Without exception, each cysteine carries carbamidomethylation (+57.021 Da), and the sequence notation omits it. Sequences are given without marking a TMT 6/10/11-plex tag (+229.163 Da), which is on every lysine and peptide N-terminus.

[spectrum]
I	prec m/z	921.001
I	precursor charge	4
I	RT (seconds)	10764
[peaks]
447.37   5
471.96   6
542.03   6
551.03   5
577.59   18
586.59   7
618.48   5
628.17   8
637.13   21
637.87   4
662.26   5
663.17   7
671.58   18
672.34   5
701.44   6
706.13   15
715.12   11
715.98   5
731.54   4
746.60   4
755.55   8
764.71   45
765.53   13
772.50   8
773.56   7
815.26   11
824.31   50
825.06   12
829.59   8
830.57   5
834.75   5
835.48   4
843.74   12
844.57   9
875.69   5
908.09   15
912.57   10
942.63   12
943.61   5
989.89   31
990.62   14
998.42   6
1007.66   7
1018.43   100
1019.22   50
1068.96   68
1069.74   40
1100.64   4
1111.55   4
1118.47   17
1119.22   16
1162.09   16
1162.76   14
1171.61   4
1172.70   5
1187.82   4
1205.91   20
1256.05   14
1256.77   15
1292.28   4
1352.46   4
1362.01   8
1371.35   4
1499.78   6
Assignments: 447.37 y2 +AK | 875.69 y6 | 989.89 y16^2+ | 1018.43 y17^2+ +G | 1068.96 y18^2+ +T | 1118.47 y19^2+ +V | 1162.09 y20^2+ +S | 1256.05 y22^2+ +TS | 701.44 b7 | 772.50 b8 +A | 829.59 b9 +G | 942.63 b10 +L | 1100.64 b12 +GT | 1171.61 b13 +A | 637.13 b14^2+ +T | 824.31 b18^2+ | 764.71 b17-H2O^2+ | 815.26 b18-H2O^2+ | 843.74 b19-H2O^2+ | 908.09 b20-H2O^2+ or y25-H2O^3+ | 830.57 b9 isotope | 943.61 b10 isotope
Best match: AGSGAGAAGLGTATSSVTGEPIETSPVIHLVTDAK (0.90)
Mods: only the fixed ones
Elemental formula: C153[13C]8H268N40[15N]2O55
Theoretical neutral mass: 3679.9674 Da
Bonds covered: 14 of 34
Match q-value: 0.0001
Source protein: Transcription factor E4F1 (E4F1, Q66K89)
Protein positions: 294-328
Neutral mass: 3679.975 Da
Order not fixed by the main ion series: A1-A7, G11-T12, E20-H29, L30-D33, A34-K35

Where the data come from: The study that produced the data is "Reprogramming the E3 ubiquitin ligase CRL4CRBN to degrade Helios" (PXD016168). The biological source of the sample is Homo sapiens. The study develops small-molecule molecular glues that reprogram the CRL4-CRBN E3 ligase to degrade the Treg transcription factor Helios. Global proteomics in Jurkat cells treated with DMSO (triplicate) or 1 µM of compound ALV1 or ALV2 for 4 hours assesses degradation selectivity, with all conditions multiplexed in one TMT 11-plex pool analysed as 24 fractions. Experimental condition: run type: fraction series; strain: Jurkat; material: cells; health: T-cell acute lymphoblastic leukemia cell line; time: 4 hours; tmt channels: vehicle (DMSO) x3, ALV1 1 µM, ALV2 1 µM; fraction: 12. Digestion was done with trypsin. Which instrument and fragmentation? Orbitrap Fusion Lumos and CID. Fragment m/z values are accurate only to about 0.5.